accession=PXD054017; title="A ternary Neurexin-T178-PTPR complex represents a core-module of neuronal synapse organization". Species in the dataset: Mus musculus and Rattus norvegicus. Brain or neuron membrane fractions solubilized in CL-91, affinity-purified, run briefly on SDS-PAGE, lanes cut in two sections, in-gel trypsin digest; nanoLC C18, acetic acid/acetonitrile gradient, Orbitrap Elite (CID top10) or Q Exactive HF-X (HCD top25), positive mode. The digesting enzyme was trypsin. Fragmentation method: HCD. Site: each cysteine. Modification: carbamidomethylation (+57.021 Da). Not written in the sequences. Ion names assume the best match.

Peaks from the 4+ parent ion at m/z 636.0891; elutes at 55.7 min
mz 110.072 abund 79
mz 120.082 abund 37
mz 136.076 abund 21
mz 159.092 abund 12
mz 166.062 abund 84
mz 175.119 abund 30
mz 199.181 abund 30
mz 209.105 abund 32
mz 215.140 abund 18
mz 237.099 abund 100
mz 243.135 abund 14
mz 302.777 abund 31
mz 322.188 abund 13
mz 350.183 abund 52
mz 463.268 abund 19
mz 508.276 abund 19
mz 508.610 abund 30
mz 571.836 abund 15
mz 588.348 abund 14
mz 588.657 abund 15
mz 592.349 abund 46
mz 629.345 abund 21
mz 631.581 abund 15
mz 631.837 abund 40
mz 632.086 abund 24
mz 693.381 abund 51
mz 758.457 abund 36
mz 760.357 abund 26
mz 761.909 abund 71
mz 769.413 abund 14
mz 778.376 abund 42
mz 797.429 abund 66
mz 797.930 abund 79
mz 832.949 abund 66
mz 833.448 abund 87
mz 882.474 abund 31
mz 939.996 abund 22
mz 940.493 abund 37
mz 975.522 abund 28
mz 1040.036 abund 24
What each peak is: 175.119 [y1] | 588.348 [y5] | 758.457 [y7] | 571.836 [y10^2] | 629.345 [y11^2] | 693.381 [y12^2] | 761.909 [y13^2] | 508.276 [y13^3] | 797.429 [y14^2] | 832.949 [y15^2] | 882.474 [y16^2] | 588.657 [y16^3] | 939.996 [y17^2] | 975.522 [y18^2] | 1040.036 [y19^2] | 166.062 [b1] | 237.099 [b2] | 350.183 [b3] | 463.268 [b4] | 778.376 [b7] | 760.357 [b7-H2O] | 209.105 [a2] | 322.188 [a3] | 631.581 [prec-H2O^4] | 215.140 [internal IT] | 243.135 [internal LE] | 110.072 [immonium H] | 508.610 [y13^3 13C] | 631.837 [prec-H2O^4 13C] | 632.086 [prec-H2O^4 13C2] | 797.930 [y14^2 13C] | 833.448 [y15^2 13C] | 940.493 [y17^2 13C]
Interpretation: (+27.99)-HALLEADVAAHQDRIDGITIQAR 80%; or something else 20%
Measured neutral mass: 2540.327 Da